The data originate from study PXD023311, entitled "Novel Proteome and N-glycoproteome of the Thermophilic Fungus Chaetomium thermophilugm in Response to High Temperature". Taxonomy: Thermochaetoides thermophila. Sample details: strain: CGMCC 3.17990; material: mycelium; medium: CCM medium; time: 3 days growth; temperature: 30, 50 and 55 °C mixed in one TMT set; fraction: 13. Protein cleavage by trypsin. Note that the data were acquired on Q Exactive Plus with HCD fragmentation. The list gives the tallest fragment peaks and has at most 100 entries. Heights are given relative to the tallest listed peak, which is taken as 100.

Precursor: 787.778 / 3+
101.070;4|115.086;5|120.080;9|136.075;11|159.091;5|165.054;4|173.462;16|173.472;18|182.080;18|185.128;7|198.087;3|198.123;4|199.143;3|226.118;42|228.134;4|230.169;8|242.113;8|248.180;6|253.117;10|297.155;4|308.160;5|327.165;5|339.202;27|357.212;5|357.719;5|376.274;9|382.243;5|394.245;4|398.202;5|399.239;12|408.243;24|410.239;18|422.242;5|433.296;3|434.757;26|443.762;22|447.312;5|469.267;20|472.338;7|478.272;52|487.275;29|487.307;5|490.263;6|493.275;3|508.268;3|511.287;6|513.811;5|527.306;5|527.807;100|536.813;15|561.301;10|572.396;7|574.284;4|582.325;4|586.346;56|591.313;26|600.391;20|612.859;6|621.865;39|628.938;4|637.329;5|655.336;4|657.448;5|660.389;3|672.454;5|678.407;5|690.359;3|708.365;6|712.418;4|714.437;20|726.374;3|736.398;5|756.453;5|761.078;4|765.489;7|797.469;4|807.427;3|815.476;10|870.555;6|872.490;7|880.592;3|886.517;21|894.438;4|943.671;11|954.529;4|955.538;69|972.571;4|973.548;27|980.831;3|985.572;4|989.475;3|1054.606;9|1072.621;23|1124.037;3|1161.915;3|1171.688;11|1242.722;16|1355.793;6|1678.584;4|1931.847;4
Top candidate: [TMT6plex]-GSIINTASVVALVGSATPQLAY
Confidence in the match: almost certain
Not ruled out: none close
Modified residues: a TMT 6/10/11-plex tag on the N-terminus
Source protein: Putative short-chain protein (CTHT_0010790, G0S0P8)
Protein's organism: Chaetomium thermophilum
Observed mass: 2360.312 Da
Ion assignments: 182.080: y1 | 253.117: y2 | 591.313: y5 | 487.307: b3 | 600.391: b4 | 714.437: b5 | 815.476: b6 | 886.517: b7 | 973.548: b8 | 1072.621: b9 | 1171.688: b10 | 1242.722: b11 | 574.284: y5-NH3 | 797.469: b6-H2O | 955.538: b8-H2O | 1054.606: b9-H2O | 572.396: a4 | 327.165: TPQ internal | 339.202: PQL internal | 357.212: ASVV internal | 398.202: ATPQ internal | 410.239: PQLA internal | 101.070: imm(Q) | 136.075: imm(Y) | 230.169: whole tag